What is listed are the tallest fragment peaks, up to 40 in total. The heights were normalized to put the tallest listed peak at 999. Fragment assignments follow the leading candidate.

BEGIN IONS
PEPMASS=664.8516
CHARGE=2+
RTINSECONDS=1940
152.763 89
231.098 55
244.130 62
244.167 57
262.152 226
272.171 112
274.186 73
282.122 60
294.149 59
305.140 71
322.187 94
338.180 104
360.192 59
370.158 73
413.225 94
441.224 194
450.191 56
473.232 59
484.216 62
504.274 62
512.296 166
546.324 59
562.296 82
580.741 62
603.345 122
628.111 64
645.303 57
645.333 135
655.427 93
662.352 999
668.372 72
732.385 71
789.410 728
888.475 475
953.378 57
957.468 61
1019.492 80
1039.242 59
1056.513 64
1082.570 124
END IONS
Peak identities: 274.186 y2+, 441.224 b4+, 504.274 y4+, 603.345 y5+, 732.385 y6+, 789.410 y7+, 888.475 y8+
Possible identities:
- VFGHVGEVTEVR (prob. 99%)
Modified residues: none; Molecular formula: C59H93N17O18; Precursor error: +0.1 ppm; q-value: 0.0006; Order not fixed by the main ion series: V1-H4, T9-E10, V11-R12

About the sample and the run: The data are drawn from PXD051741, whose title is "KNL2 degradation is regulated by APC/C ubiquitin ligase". This sample is of Arabidopsis thaliana origin. Sample details: extract: IgG bead affinity purification, in-gel tryptic digest. The peptides come from proteins digested with trypsin. The instrument in this experiment was maXis.